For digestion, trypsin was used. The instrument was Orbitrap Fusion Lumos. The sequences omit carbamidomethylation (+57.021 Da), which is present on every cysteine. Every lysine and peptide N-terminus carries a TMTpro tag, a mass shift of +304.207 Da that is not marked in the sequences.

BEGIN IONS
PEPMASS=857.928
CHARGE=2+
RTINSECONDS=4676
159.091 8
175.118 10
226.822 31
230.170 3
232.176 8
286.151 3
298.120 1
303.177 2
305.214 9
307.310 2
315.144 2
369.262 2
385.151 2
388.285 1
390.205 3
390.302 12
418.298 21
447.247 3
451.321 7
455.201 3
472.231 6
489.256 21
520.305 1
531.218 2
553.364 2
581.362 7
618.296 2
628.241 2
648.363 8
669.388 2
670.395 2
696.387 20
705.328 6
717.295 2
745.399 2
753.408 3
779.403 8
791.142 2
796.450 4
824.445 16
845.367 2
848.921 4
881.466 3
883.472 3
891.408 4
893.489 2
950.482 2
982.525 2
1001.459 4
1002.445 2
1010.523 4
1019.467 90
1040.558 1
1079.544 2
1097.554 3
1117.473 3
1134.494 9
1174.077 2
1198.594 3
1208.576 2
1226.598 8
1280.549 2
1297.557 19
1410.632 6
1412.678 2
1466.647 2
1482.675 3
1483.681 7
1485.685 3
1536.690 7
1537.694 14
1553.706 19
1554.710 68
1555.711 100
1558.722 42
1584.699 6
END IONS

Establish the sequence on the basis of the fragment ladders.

Given a precursor m/z of 857.928 and a charge of 2+, the neutral mass equals 1713.841 Da.

The y series goes from the C-terminus, and its starting value is water plus a proton (19.018):
y1 175.118: +156.100 = R
y(n) 303.177: +128.059 = maybe Q, or A + G; order not shown
y(n) 489.256: +186.079 = W
y(n) 618.296: +129.040 = E
y(n) 705.328: +87.032 = S
y(n) 891.408: +186.080 = W
y(n) 1019.467: +128.059 = maybe Q, or A + G; order not shown
y(n) 1134.494: +115.027 = D
y(n) 1297.557: +163.063 = Y
MH+ - last y ion: 417.29 = L/I with the terminal +304.21

b ions in order from the N-terminus, measured from a proton (1.007):
b1 418.298: +417.291 = L/I with the terminal +304.21
b2 581.362: +163.064 = Y
b3 696.387: +115.025 = D
b4 753.408: +57.021 = G
b5 824.445: +71.037 = A
b6 1010.523: +186.078 = W
b7 1097.554: +87.031 = S
b8 1226.598: +129.044 = E
b9 1412.678: +186.080 = W
Mass difference, last b ion to MH+ minus H2O: 284.16 = maybe Q + R; order not shown

These singly charged ions give only part of the sequence: LYDGAWSEW{128.059}R. Leu and Ile weigh the same, so both are written L.

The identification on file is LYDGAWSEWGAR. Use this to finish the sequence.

Gap 128.059 -> GA (128.059)
Its calculated mass is 1713.844 Da, and the precursor gives 1713.841.

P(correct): 0.99
Matched peaks:
m/z 1019.467: y9
m/z 489.256: y4
m/z 418.298: b1
m/z 696.387: b3
m/z 1297.557: y11
m/z 824.445: b5
m/z 390.302: a1
m/z 175.118: y1
m/z 305.214: tag ion
m/z 1134.494: y10
m/z 1226.598: b8
m/z 159.091: Imm-W
m/z 581.362: b2
m/z 472.231: y4-NH3
m/z 705.328: y6
m/z 848.921: prec-H2O++
m/z 1010.523: b6
m/z 1001.459: y9-H2O
m/z 891.408: y7
m/z 796.450: a5
m/z 1097.554: b7
m/z 753.408: b4
m/z 286.151: y3-NH3
m/z 1117.473: y10-NH3
m/z 315.144: int. GAW
m/z 553.364: a2
m/z 1412.678: b9
m/z 982.525: a6
m/z 618.296: y5
m/z 303.177: y3
m/z 1002.445: y9-NH3
m/z 1079.544: b7-H2O